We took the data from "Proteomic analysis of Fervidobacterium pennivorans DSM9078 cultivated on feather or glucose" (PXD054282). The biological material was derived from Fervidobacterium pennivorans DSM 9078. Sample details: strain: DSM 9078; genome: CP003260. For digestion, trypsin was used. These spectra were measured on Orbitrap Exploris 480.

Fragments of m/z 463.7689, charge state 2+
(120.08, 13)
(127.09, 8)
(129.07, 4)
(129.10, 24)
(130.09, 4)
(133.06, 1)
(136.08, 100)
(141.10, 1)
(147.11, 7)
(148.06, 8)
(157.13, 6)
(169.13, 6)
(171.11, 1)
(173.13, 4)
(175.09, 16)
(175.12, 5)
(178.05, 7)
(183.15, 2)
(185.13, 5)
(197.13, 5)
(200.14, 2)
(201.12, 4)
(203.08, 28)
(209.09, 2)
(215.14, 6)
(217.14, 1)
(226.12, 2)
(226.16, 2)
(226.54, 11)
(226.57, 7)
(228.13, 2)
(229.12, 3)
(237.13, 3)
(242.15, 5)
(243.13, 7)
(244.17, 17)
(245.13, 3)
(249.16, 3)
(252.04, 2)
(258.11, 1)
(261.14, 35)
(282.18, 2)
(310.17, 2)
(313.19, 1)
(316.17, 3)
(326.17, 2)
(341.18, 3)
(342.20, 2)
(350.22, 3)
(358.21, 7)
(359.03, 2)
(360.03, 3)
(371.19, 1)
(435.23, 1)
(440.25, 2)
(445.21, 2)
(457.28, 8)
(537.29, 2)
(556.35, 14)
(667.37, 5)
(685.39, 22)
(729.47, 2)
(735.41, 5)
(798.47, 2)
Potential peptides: {"GAIEVVNPK": "99%"}
Modified residues: none
Chemical formula: C41H71N11O13
Precursor mass error: -0.0 ppm
Matched intensity: 27%
Backbone bonds with an ion: 7 of 8
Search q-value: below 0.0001
Protein match: Phosphotransacetylase (Ferpe_0345, H9UAE3)
Location: 175-183
Precursor neutral mass: 925.523 Da
Cleavage: one end was not made by the enzyme
Stretches of unproven order: G1-A2
Fragment annotation: b_2 (129.07) | y_1-H2O (129.10) | y_1-NH3 (130.09) | y_1 (147.11) | y_2-H2O (226.16) | b_3 (242.15) | y_2 (244.17) | internal VVN (313.19) | y_3-NH3 (341.18) | y_3 (358.21) | b_4 (371.19) | y_4-NH3 (440.25) | y_4 (457.28) | y_5 (556.35) | y_6-H2O (667.37) | y_6 (685.39) | y_7 (798.47)